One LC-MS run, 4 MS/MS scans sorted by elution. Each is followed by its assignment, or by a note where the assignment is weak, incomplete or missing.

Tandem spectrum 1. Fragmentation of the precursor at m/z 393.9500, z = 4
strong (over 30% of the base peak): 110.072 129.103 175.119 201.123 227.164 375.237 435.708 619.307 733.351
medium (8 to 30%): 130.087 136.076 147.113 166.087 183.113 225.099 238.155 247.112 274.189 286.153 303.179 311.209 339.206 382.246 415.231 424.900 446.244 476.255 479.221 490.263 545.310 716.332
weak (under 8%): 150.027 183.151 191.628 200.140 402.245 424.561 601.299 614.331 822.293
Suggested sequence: AKVM[Oxidation]VASHNEDTVR 0.99
Mods: oxidation on M4; Error: -1.1 ppm; Cleavages seen: 11 of 13; Protein's organism: Homo sapiens; Order not fixed by the main ion series: A1-K2, V3-M4
Peak labels: 175.119 -> y1, 274.189 -> y2, 375.237 -> y3, 490.263 -> y4, 619.307 -> y5, 733.351 -> y6, 435.708 -> y7 2+, 479.221 -> y8 2+, 200.140 -> b2, 446.244 -> b4, 545.310 -> b5, 601.299 -> y5-H2O, 183.113 -> b2-NH3, 382.246 -> b4-CH4SO, 201.123 -> internal-TV, 225.099 -> internal-SH, 247.112 -> internal-VM[Oxidation], 110.072 -> immonium H

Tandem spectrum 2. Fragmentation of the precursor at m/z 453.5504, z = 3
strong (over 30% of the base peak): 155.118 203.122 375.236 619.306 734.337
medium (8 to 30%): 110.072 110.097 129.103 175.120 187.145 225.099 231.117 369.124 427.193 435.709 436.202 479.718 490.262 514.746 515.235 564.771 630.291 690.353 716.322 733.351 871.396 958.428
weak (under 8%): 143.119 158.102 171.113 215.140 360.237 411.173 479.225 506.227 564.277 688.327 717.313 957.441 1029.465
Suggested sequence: VMVASHN[Deamidated]EDTVR 0.99
Mods: deamidation on N7; Error: -0.2 ppm; Cleavages seen: 10 of 11; Protein's organism: Homo sapiens; Order not fixed by the main ion series: T10-V11
Peak labels: 175.120 -> y1, 375.236 -> y3, 490.262 -> y4, 619.306 -> y5, 734.337 -> y6, 871.396 -> y7, 436.202 -> y7 2+, 958.428 -> y8, 479.718 -> y8 2+, 1029.465 -> y9, 515.235 -> y9 2+, 564.771 -> y10 2+, 630.291 -> y11 2+, 231.117 -> b2, 716.322 -> y6-H2O, 717.313 -> y6-NH3, 427.193 -> y7-H2O 2+, 506.227 -> y9-H2O 2+, 203.122 -> a2, 143.119 -> internal-VA-CO, 171.113 -> internal-VA, 225.099 -> internal-SH, 110.072 -> immonium H

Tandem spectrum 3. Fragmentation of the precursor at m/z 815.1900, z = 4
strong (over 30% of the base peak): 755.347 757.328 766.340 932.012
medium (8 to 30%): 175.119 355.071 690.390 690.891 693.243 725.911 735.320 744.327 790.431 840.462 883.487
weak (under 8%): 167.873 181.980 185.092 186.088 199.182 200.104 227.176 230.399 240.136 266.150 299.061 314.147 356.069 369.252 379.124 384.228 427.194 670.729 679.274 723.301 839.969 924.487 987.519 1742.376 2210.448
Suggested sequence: ILAAQGQLSAQGGAQPSVEAPAAPRPTATQLTR isolated at M+1 0.70; else ILAAQGQLSAQGGAQ[Deamidated]PSVEAPAAPRPTATQLTR 0.10; else ILAAQGQLSAQ[Deamidated]GGAQPSVEAPAAPRPTATQLTR 0.10
Protein's organism: Homo sapiens
Peak labels (top candidate): 175.119 -> y1, 690.390 -> y13 2+, 725.911 -> y14 2+, 839.969 -> y16 2+, 883.487 -> y17 2+, 932.012 -> y18 2+, 227.176 -> b2, 369.252 -> b4, 987.519 -> y19-NH3 2+, 199.182 -> a2, 186.088 -> internal-GGA, 240.136 -> internal-APA, 314.147 -> internal-QGQ, 384.228 -> internal-LAAQ, 690.891 -> y13 2+ isotope

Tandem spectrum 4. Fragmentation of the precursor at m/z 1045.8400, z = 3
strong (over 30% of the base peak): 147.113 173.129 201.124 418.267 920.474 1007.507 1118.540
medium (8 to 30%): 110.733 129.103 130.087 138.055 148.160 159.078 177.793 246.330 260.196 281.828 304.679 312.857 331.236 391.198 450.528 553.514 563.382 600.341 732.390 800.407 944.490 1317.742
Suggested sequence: TVASQPISTQTLVEGENDEQSSTDQASAIK isolated at M+1 0.85
Mods: none; Cleavages seen: 8 of 29; Protein's organism: Homo sapiens; Order not fixed by the main ion series: T1-V2, A3-Q20, S22-T23, D24-A26
Peak labels: 147.113 -> y1, 260.196 -> y2, 331.236 -> y3, 418.267 -> y4, 732.390 -> y7, 920.474 -> y9, 1007.507 -> y10, 201.124 -> b2, 129.103 -> y1-H2O, 130.087 -> y1-NH3, 600.341 -> y6-NH3, 1118.540 -> y11-NH3, 173.129 -> a2, 159.078 -> internal-AS

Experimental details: Organism(s): Homo sapiens. enzyme=trypsin. Fragmented using HCD.